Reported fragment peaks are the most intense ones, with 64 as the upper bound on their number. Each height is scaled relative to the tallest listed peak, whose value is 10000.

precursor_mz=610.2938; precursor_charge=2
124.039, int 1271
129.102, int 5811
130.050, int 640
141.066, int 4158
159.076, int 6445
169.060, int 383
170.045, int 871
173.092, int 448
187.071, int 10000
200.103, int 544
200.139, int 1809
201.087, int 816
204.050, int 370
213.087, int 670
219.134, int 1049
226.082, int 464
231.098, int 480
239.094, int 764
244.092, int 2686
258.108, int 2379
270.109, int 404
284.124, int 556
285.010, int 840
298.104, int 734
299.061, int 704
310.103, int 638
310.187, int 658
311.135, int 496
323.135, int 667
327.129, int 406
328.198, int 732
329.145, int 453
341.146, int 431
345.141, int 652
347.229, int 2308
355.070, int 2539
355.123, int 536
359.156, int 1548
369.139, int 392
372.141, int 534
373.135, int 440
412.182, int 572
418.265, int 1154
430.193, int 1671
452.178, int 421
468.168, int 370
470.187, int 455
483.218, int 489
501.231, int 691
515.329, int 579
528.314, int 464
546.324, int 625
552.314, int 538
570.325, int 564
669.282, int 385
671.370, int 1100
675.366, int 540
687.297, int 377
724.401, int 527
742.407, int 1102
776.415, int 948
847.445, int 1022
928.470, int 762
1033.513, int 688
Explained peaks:
159.08  a2
169.06  b2-H2O
173.09  internal-AT
187.07  b2
200.10  internal-QA
200.14  internal-AK
201.09  internal-EA
213.09  internal-TE-H2O
219.13  y2
226.08  b3-H2O
231.10  internal-TE
244.09  b3
258.11  internal-EQ
311.14  internal-EQA-H2O
328.20  internal-QAK
329.15  internal-EQA
341.15  internal-TEQ-H2O
345.14  a4
347.23  y3
355.12  b4-H2O
359.16  internal-TEQ
373.14  b4
418.27  y4
430.19  internal-ATEQ
501.23  b10^2
528.31  y5-H2O
546.32  y5
675.37  y6
776.42  y7
847.45  y8
1033.51  y10
Interpretation: GEGEATEQAKLS
Confidence: 0.99
Chemical formula: C49H82N14O22
Calculated monoisotopic mass: 1218.5728 Da
Explained intensity: 58%
Bonds covered: 9 of 11
Source protein: Glutathione peroxidase (AFUB_036900, B0XWZ0)
Location: 224-235
Residues the ladder does not order: G1-E2, L11-S12

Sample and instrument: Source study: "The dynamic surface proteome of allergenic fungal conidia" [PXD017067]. The sample: strain: CEA10; material: resting conidia. Digested with trypsin. What were the spectra measured on? Q Exactive.